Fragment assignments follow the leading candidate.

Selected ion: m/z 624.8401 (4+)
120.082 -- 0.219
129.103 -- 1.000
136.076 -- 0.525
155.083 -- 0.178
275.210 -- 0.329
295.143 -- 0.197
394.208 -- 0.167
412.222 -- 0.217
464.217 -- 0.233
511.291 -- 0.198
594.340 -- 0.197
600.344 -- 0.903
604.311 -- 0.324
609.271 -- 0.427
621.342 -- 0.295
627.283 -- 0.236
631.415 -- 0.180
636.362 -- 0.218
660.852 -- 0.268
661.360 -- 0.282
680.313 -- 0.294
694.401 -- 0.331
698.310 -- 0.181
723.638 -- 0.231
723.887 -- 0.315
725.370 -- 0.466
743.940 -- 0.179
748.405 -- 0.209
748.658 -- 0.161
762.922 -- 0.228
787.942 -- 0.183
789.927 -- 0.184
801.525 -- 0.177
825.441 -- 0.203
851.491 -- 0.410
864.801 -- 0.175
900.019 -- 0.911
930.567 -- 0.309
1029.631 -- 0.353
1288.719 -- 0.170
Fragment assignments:
275.210: y2+ +KK
631.415: y5+ +LKD
801.525: y7+ +AV
930.567: y8+ +E
1029.631: y9+ +V
1288.719: y11+ +QM
694.401: y12++ +V
743.940: y13++ +V
851.491: y16++ +GAS
900.019: y17++ +P
600.344: y17+++
464.217: b5+
627.283: b6+ +Y
698.310: b7+ +A
129.103: y1-H2O+
636.362: y11-NH3++
609.271: b6-H2O+
680.313: b7-H2O+
155.083: int(PG)
412.222: int(PGASV)
511.291: int(PGASVV)
120.082: imm(F)
136.076: imm(Y)
Interpretation: TGSAFYAPGASVVQMVEAVLKDKK
Estimated probability: 0.99
PTMs: none
Molecular formula: C112H182N28O34S
Error: +8.8 ppm
Bonds covered: 12 of 23
Protein: Malate dehydrogenase (mdh, A0A1M6BJ77)
Protein positions: 223-246
Neutral mass: 2495.331 Da
Stretches of unproven order: T1-F5, G9-S11, Q14-M15, A18-V19, L20-D22

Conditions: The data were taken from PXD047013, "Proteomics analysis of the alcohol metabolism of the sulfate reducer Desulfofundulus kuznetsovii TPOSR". This one is from Desulfofundulus sp. TPOSR. Peptides were produced with trypsin as the protease. MS/MS on Orbitrap Exploris 480, fragmentation by HCD.